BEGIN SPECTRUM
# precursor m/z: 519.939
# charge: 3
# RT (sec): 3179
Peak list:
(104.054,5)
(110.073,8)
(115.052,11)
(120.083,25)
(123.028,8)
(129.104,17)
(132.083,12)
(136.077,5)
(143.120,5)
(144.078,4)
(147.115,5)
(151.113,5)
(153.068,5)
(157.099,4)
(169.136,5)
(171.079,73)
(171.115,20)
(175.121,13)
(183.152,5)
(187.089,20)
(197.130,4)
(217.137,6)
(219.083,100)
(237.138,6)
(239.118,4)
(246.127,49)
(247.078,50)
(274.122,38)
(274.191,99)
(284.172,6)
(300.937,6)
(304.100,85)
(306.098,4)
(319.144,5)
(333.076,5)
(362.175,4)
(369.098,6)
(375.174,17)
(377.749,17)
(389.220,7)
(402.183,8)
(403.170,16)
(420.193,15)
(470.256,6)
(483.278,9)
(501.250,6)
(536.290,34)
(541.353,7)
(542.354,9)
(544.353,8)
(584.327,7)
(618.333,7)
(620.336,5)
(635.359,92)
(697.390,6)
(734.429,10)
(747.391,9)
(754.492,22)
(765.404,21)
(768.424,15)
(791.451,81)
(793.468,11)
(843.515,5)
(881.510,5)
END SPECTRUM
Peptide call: NGFADATIANIWHK (confidence 90%)
Molecular formula: C71H104N20O20
Intensity explained: 9%
Order not fixed by the main ion series: N1-F3, A4-T7, N10-I11
Assignments: 147.115: y1; 284.172: y2; 470.256: y3; 697.390: y5; 768.424: y6; 881.510: y7; 620.336: y11^2; 319.144: b3; 129.104: y1-18; 144.078: a2; 110.073: immonium H; 120.083: immonium F
Probably co-isolated: DMGVVFDVR, charge 2, m/z 519.26; its peaks: 175.121: y1; 247.078: b2; 274.191: y2; 304.100: b3; 389.220: y3; 403.170: b4; 536.290: y4; 635.359: y5; 734.429: y6; 791.451: y7

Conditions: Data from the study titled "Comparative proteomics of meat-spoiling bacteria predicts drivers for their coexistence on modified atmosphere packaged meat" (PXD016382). The proteins had been digested by trypsin. Fragmentation was carried out by HCD, with Q Exactive HF-X as the instrument.